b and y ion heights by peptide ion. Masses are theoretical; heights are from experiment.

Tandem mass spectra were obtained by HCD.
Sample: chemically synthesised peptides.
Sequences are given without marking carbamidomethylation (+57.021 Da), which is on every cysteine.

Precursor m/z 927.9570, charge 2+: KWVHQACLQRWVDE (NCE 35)
414.250 | 31 (b3)
551.309 | 25 (b4)
679.367 | 14 (b5)
704.336 | 19 (y5)
721.336 | 52 (y11++)
854.430 | 30 (b13++)
863.910 | 21 (y13++)
945.479 | 16 (y7)
1105.510 | 26 (y8)
1176.547 | 100 (y9)
1304.605 | 50 (y10)
1441.664 | 35 (y11)

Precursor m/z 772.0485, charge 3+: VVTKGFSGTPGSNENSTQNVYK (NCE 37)
147.113 | 63 (y1)
199.144 | 47 (b2)
300.192 | 8 (b3)
310.176 | 100 (y2)
409.245 | 19 (y3)
485.308 | 8 (b5)
523.287 | 35 (y4)
632.377 | 12 (b6)
651.346 | 32 (y5)
719.334 | 11 (y13++)
752.394 | 27 (y6)
776.430 | 12 (b8)
839.426 | 33 (y7)
877.478 | 29 (b9)
953.469 | 40 (y8)
1082.511 | 16 (y9)
1196.554 | 11 (y10)
1340.608 | 9 (y12)
1437.661 | 9 (y13)

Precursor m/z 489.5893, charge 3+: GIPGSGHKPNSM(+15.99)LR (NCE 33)
171.113 | 19 (b2)
175.119 | 20 (y1)
367.187 | 33 (y6++)
412.219 | 13 (b5)
431.234 | 15 (y7++)
499.764 | 8 (y8++)
522.270 | 5 (y4)
528.274 | 12 (y9++)
571.790 | 41 (y10++)
600.301 | 100 (y11++)
636.313 | 7 (y5)
646.824 | 5 (b13++)
648.828 | 96 (y12++)
733.366 | 75 (y6)
861.461 | 11 (y7)

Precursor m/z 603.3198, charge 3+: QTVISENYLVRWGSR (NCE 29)
175.119 | 2 (y1)
230.114 | 5 (b2)
319.172 | 1 (y3)
329.182 | 2 (b3)
331.180 | 1 (y5++)
380.714 | 1 (y6++)
437.256 | 1 (y7++)
505.252 | 1 (y4)
518.788 | 2 (y8++)
575.809 | 10 (y9++)
640.331 | 14 (y10++)
661.353 | 1 (y5)
683.847 | 100 (y11++)
740.389 | 54 (y12++)
745.394 | 1 (b12++)
789.923 | 35 (y13++)
817.420 | 1 (b14++)
840.447 | 8 (y14++)

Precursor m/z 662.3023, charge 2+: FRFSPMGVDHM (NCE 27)
150.058 | 15 (y1)
287.117 | 33 (y2)
402.144 | 17 (y3)
538.277 | 14 (b4)
587.777 | 69 (b10++)
766.370 | 13 (b6)
786.327 | 10 (y7)
922.460 | 29 (b8)
1020.428 | 10 (y9)
1037.487 | 100 (b9)

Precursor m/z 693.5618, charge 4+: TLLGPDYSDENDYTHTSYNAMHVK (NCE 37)
147.113 | 14 (y1)
215.139 | 100 (b2)
246.181 | 21 (y2)
328.223 | 10 (b3)
383.240 | 33 (y3)
385.245 | 8 (b4)
514.281 | 15 (y4)
585.318 | 14 (y5)
594.285 | 13 (y10++)
597.324 | 9 (b6)
644.809 | 5 (y11++)
699.361 | 13 (y6)
726.340 | 8 (y12++)
783.854 | 7 (y13++)
796.334 | 3 (y20+++)
815.341 | 2 (y21+++)
840.875 | 9 (y14++)
862.424 | 10 (y7)
905.397 | 7 (y15++)
949.456 | 24 (y8)
962.447 | 2 (b9)
962.910 | 6 (y16++)
1006.426 | 11 (y17++)
1050.504 | 29 (y9)
1087.958 | 5 (y18++)
1145.471 | 4 (y19++)
1187.563 | 16 (y10)
1288.610 | 7 (y11)
1451.674 | 2 (y12)

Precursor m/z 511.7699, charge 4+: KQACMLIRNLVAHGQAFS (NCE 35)
106.050 | 51 (y1)
110.071 | 46 (imm. H)
253.118 | 6 (y2)
257.161 | 3 (b2)
328.198 | 2 (b3)
501.273 | 3 (b8++)
512.615 | 31 (b13+++)
531.622 | 39 (b14+++)
558.294 | 6 (b9++)
574.308 | 100 (b15+++)
597.987 | 29 (b16+++)
614.836 | 8 (b10++)
619.269 | 2 (b5)
664.370 | 10 (b11++)
699.889 | 23 (b12++)
732.353 | 2 (b6)
768.419 | 16 (b13++)
796.929 | 23 (b14++)
896.477 | 2 (b16++)
1199.628 | 2 (y11)

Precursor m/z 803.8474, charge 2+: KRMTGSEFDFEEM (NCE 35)
150.058 | 77 (y1)
279.101 | 16 (y2)
395.697 | 13 (b7++)
469.232 | 17 (b8++)
526.745 | 81 (b9++)
600.279 | 13 (b10++)
664.801 | 13 (b11++)
729.322 | 11 (b12++)
937.456 | 18 (b8)
1052.483 | 100 (b9)
1199.551 | 16 (b10)
1328.594 | 20 (b11)

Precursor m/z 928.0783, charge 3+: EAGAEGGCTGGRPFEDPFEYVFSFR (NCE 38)
175.119 | 46 (y1)
201.087 | 18 (b2)
258.108 | 26 (b3)
322.187 | 12 (y2)
329.146 | 7 (b4)
409.219 | 8 (y3)
556.288 | 19 (y4)
655.356 | 9 (y5)
818.420 | 31 (y6)
947.462 | 17 (y7)
975.463 | 10 (y16++)
1025.987 | 10 (y17++)
1163.023 | 28 (y20++)
1191.583 | 100 (y9)
1306.610 | 8 (y10)
1679.774 | 8 (y13)

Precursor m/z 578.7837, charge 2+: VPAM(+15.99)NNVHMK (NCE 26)
147.113 | 4 (y1)
197.128 | 5 (b2)
268.166 | 3 (b3)
278.153 | 7 (y2)
415.212 | 5 (y3)
440.211 | 12 (b8++)
480.723 | 6 (y8++)
505.731 | 6 (b9++)
529.244 | 100 (b5)
529.250 | 100 (y9++)
742.355 | 4 (b7)
742.366 | 4 (y6)
879.414 | 4 (b8)
889.402 | 5 (y7)
960.439 | 10 (y8)
1010.455 | 3 (b9)
1057.492 | 4 (y9)

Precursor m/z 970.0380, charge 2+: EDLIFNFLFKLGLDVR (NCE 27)
175.119 | 16 (y1)
245.077 | 14 (b2)
274.187 | 100 (y2)
358.161 | 62 (b3)
389.214 | 10 (y3)
471.245 | 14 (b4)
559.320 | 43 (y5)
618.313 | 7 (b5)
661.385 | 13 (y11++)
672.404 | 29 (y6)
732.356 | 4 (b6)
734.919 | 42 (y12++)
791.461 | 20 (y13++)
800.499 | 25 (y7)
848.003 | 41 (y14++)
879.425 | 12 (b7)
905.517 | 9 (y15++)
947.567 | 36 (y8)
992.509 | 7 (b8)
1060.651 | 29 (y9)
1139.577 | 3 (b9)
1207.720 | 25 (y10)
1267.672 | 5 (b10)
1321.763 | 36 (y11)
1380.756 | 16 (b11)
1468.831 | 65 (y12)
1581.915 | 8 (y13)
1665.889 | 34 (b14)